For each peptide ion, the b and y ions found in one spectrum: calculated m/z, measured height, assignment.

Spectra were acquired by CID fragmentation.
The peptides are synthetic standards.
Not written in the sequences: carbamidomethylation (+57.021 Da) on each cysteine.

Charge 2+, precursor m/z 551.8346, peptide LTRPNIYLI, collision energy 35
989.578 0.2 [y8]; 971.567 11.6 [b8];
888.530 0.6 [y7]; 858.483 16.9 [b7];
732.429 2.2 [y6]; 695.420 9.0 [b6];
635.376 0.1 [y5]; 582.336 0.8 [b5];
521.333 0.9 [y4]; 495.293 1.2 [y8++];
486.287 100.0 [b8++]; 444.769 0.2 [y7++];
429.745 11.4 [b7++]; 408.249 3.5 [y3];
371.240 2.5 [b3]; 348.214 0.4 [b6++];
245.186 6.8 [y2]; 215.139 0.1 [b2]

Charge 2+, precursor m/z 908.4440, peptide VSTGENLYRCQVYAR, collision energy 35
1716.812 0.5 [y14]; 1641.769 40.7 [b14];
1570.732 14.9 [b13]; 1528.733 1.0 [y12];
1471.711 0.9 [y11]; 1407.669 35.5 [b12];
1308.600 20.6 [b11]; 1228.625 6.4 [y9];
1180.542 7.0 [b10]; 1115.542 4.3 [y8];
1020.511 21.0 [b9]; 952.478 2.2 [y7];
864.410 17.6 [b8]; 858.910 7.9 [y14++];
821.388 3.2 [b14++]; 815.394 15.9 [y13++];
796.377 59.1 [y6]; 736.359 12.4 [y11++];
704.338 5.5 [b12++]; 701.346 7.3 [b7];
671.838 100.0 [y10++]; 654.804 6.9 [b11++];
636.346 18.9 [y5]; 614.816 12.1 [y9++];
590.774 3.4 [b10++]; 588.262 4.9 [b6];
558.274 6.1 [y8++]; 508.288 12.3 [y4];
476.743 0.9 [y7++]; 474.219 1.2 [b5];
409.219 18.8 [y3]; 345.177 0.9 [b4];
288.155 1.3 [b3]

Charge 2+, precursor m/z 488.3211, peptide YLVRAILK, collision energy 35
829.529 100.0 [b7]; 812.572 4.6 [y7];
716.445 56.9 [b6]; 699.488 35.4 [y6];
603.361 4.5 [b5]; 600.419 7.5 [y5];
532.324 4.7 [b4]; 444.318 3.6 [y4];
415.268 1.4 [b7++]; 406.789 8.1 [y7++];
376.223 0.5 [b3]; 373.281 2.6 [y3];
358.726 3.4 [b6++]; 350.247 3.6 [y6++];
302.184 0.4 [b5++]; 300.713 0.2 [y5++];
277.155 9.4 [b2]; 266.666 0.1 [b4++];
260.197 12.9 [y2]; 147.113 9.7 [y1]

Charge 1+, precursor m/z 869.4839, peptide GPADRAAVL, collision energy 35
812.462 3.7 [y8]; 738.389 57.7 [b8];
715.410 5.0 [y7]; 644.373 6.4 [y6];
639.321 12.1 [b7]; 568.284 5.8 [b6];
529.346 100.0 [y5]; 497.247 22.7 [b5];
341.146 4.6 [b4]

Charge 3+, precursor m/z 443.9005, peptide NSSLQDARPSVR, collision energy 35
1041.580 0.1 [y9]; 800.437 0.1 [y7];
716.321 0.1 [b7]; 685.410 0.4 [y6];
645.284 7.4 [b6]; 614.373 8.9 [y5];
608.326 25.5 [y11++]; 578.291 0.7 [b11++];
564.810 100.0 [y10++]; 530.257 1.2 [b5];
528.757 4.3 [b10++]; 521.294 48.8 [y9++];
485.241 0.2 [b9++]; 464.752 37.2 [y8++];
458.272 8.2 [y4]; 402.198 3.0 [b4];
400.722 13.0 [y7++]; 361.219 0.3 [y3];
343.209 100.0 [y6++]; 307.690 3.6 [y5++];
289.114 2.4 [b3]; 274.187 0.2 [y2];
229.640 0.7 [y4++]; 202.082 22.2 [b2];
181.113 0.1 [y3++]; 175.119 1.7 [y1];
137.597 0.1 [y2++]

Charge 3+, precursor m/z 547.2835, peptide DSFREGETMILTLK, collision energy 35
1166.515 1.9 [b10]; 1134.608 0.1 [y10];
1053.431 9.0 [b9]; 1005.565 0.4 [y9];
948.543 3.2 [y8]; 922.390 15.7 [b8];
821.342 40.9 [b7]; 819.501 24.9 [y7];
762.908 2.8 [y13++]; 747.369 15.6 [b13++];
719.392 100.0 [y12++]; 718.453 37.2 [y6];
692.300 6.6 [b6]; 690.827 14.7 [b12++];
645.858 12.8 [y11++]; 640.303 27.8 [b11++];
635.278 11.3 [b5]; 587.413 95.0 [y5];
583.761 22.1 [b10++]; 567.807 2.9 [y10++];
527.219 30.9 [b9++]; 506.236 10.7 [b4];
503.286 30.8 [y9++]; 474.329 62.0 [y4];
461.699 42.0 [b8++]; 411.175 28.6 [b7++];
410.254 30.3 [y7++]; 361.245 26.1 [y3];
359.730 10.9 [y6++]; 350.135 1.0 [b3];
346.654 13.7 [b6++]; 318.143 8.0 [b5++];
294.210 6.0 [y5++]; 260.197 5.7 [y2];
253.622 1.1 [b4++]; 237.668 0.6 [y4++];
203.066 11.6 [b2]; 181.126 0.5 [y3++]

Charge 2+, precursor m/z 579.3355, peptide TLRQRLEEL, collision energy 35
1026.569 1.2 [b8]; 943.532 0.4 [y7];
897.526 9.3 [b7]; 787.431 19.5 [y6];
768.484 1.0 [b6]; 659.372 7.0 [y5];
655.400 2.9 [b5]; 528.812 8.7 [y8++];
513.788 100.0 [b8++]; 503.271 1.7 [y4];
472.270 10.7 [y7++]; 449.267 83.8 [b7++];
394.219 0.7 [y6++]; 390.187 2.4 [y3];
384.746 5.3 [b6++]; 371.240 14.6 [b3];
330.190 0.3 [y5++]; 328.204 19.4 [b5++];
261.145 2.8 [y2]; 250.153 2.0 [b4++];
215.139 5.2 [b2]

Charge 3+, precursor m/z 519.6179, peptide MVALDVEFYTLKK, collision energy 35
1282.639 0.1 [b11]; 1255.693 0.1 [y10];
1169.555 0.1 [b10]; 1142.609 0.3 [y9];
1068.507 0.1 [b9]; 1027.582 0.2 [y8];
928.514 0.5 [y7]; 905.444 0.2 [b8];
799.471 1.3 [y6]; 758.375 0.4 [b7];
713.403 50.2 [y12++]; 705.870 0.2 [b12++];
663.869 100.0 [y11++]; 652.403 0.9 [y5];
629.333 1.4 [b6]; 628.350 9.9 [y10++];
571.808 2.3 [y9++]; 530.264 0.6 [b5];
514.295 0.7 [y8++]; 489.340 0.8 [y4];
464.761 0.4 [y7++]; 415.237 0.5 [b4];
400.239 1.8 [y6++]; 388.292 0.4 [y3];
326.705 0.2 [y5++]; 302.153 1.6 [b3];
275.208 0.2 [y2]; 245.173 0.2 [y4++];
231.116 11.8 [b2]; 147.113 0.1 [y1]

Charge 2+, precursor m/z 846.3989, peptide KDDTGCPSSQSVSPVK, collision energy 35
1563.696 11.1 [y15]; 1545.685 6.9 [b15];
1448.669 9.9 [y14]; 1446.617 0.2 [b14];
1349.564 20.9 [b13]; 1333.642 19.2 [y13];
1262.532 19.1 [b12]; 1232.594 14.3 [y12];
1175.573 10.4 [y11]; 1163.463 3.3 [b11];
1076.431 5.7 [b10]; 1015.542 100.0 [y10];
948.373 3.4 [b9]; 918.489 5.2 [y9];
861.341 3.2 [b8]; 831.457 11.7 [y8];
782.351 8.1 [y15++]; 774.309 2.9 [b7];
773.346 2.0 [b15++]; 744.425 4.1 [y7];
724.838 2.4 [y14++]; 723.812 4.2 [b14++];
677.256 26.6 [b6]; 675.286 2.2 [b13++];
667.324 0.2 [y13++]; 631.770 1.2 [b12++];
616.366 11.2 [y6]; 588.290 0.8 [y11++];
582.235 0.9 [b11++]; 538.719 0.3 [b10++];
529.334 1.9 [y5]; 517.225 3.8 [b5];
508.275 0.8 [y10++]; 474.690 0.3 [b9++];
460.204 2.5 [b4]; 431.174 2.4 [b8++];
430.266 18.9 [y4]; 416.232 1.3 [y8++];
359.156 7.4 [b3]; 343.234 13.9 [y3];
246.181 0.4 [y2]; 244.129 1.0 [b2]

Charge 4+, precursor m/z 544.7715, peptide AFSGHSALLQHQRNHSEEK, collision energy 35
1292.609 0.1 [y10]; 1027.492 0.1 [y8];
1012.521 0.4 [b10]; 950.962 0.1 [b17++];
907.456 0.5 [y15++]; 899.433 0.2 [y7];
886.440 0.1 [b16++]; 884.462 0.7 [b9];
842.924 1.0 [b15++]; 795.411 1.9 [y13++];
771.378 1.1 [b8]; 759.892 4.5 [y12++];
743.332 1.5 [y6]; 703.350 2.6 [y11++];
702.347 12.3 [y18+++]; 677.324 3.8 [b18+++];
658.294 1.0 [b7]; 653.324 100.0 [y17+++];
646.808 2.9 [y10++]; 639.323 1.7 [b12++];
629.289 0.7 [y5]; 624.314 9.7 [y16+++];
605.307 9.8 [y15+++]; 591.296 0.3 [b16+++];
587.257 0.7 [b6]; 582.779 5.3 [y9++];
575.294 0.8 [b11++]; 562.285 0.8 [b15+++];
559.620 2.0 [y14+++]; 516.599 1.9 [b14+++];
514.249 2.6 [y8++]; 506.931 2.5 [y12+++];
500.225 0.9 [b5]; 492.230 3.1 [y4];
478.585 1.1 [b13+++]; 469.236 2.4 [y11+++];
450.220 1.2 [y7++]; 442.735 0.6 [b9++];
431.541 1.0 [y10+++]; 426.551 0.3 [b12+++];
405.198 0.4 [y3]; 388.855 1.0 [y9+++];
386.193 0.2 [b8++]; 372.170 0.5 [y6++];
363.166 0.6 [b4]; 343.169 0.3 [y8+++];
315.148 0.2 [y5++]; 306.145 0.6 [b3];
300.483 0.2 [y7+++]; 294.132 0.1 [b6++];
276.155 3.1 [y2]; 250.616 0.1 [b5++];
219.113 3.0 [b2]; 210.434 0.1 [y5+++];
203.103 0.1 [y3++]

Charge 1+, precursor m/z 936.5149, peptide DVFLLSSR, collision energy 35
821.488 100.0 [y7]; 762.403 0.4 [b7];
722.420 4.4 [y6]; 675.371 1.6 [b6];
588.339 4.2 [b5]; 575.351 1.9 [y5];
475.255 10.5 [b4]; 462.267 1.8 [y4];
362.171 12.0 [b3]; 349.183 1.0 [y3];
262.151 0.1 [y2]

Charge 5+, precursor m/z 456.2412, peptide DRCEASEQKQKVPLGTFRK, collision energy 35
1173.710 0.1 [y10]; 1104.474 0.8 [b9];
1003.528 0.1 [y17++]; 976.379 1.1 [b8];
923.513 0.4 [y16++]; 917.557 0.6 [y8];
914.455 0.1 [b16++]; 848.320 4.1 [b7];
835.420 0.3 [b14++]; 823.473 0.9 [y14++];
818.488 20.2 [y7]; 778.878 0.9 [b13++];
730.352 9.6 [b12++]; 721.436 13.3 [y6];
721.388 13.3 [y18+++]; 719.278 5.3 [b6];
715.436 4.7 [y12++]; 711.029 25.7 [b18+++];
680.817 26.6 [b11++]; 669.354 4.8 [y17+++];
651.406 7.6 [y11++]; 632.246 29.2 [b5];
616.770 16.1 [b10++]; 609.972 15.4 [b16+++];
608.352 45.5 [y5]; 587.359 10.3 [y10++];
576.290 10.2 [b15+++]; 572.997 51.2 [y15+++];
561.209 100.0 [b4]; 557.282 14.2 [b14+++];
552.741 12.2 [b9++]; 551.330 19.0 [y4];
523.329 13.2 [y9++]; 520.307 78.9 [y13+++];
488.693 15.5 [b8++]; 487.237 56.4 [b12+++];
477.293 37.1 [y12+++]; 459.282 6.6 [y8++];
454.214 0.2 [b11+++]; 450.282 3.9 [y3];
432.166 32.3 [b3]; 424.664 12.6 [b7++];
391.908 3.9 [y10+++]; 368.829 4.0 [b9+++];
361.221 9.9 [y6++]; 360.142 11.1 [b6++];
349.222 5.6 [y9+++]; 316.626 37.9 [b5++];
306.524 8.3 [y8+++]; 304.679 7.1 [y5++];
281.108 22.5 [b4++]; 276.169 8.1 [y4++];
273.501 12.8 [y7+++]; 272.135 20.0 [b2];
241.150 1.7 [y6+++]; 225.645 2.8 [y3++];
216.587 2.4 [b3++]; 203.455 2.9 [y5+++];
184.448 1.7 [y4+++]; 152.111 0.4 [y2++];
147.113 4.3 [y1]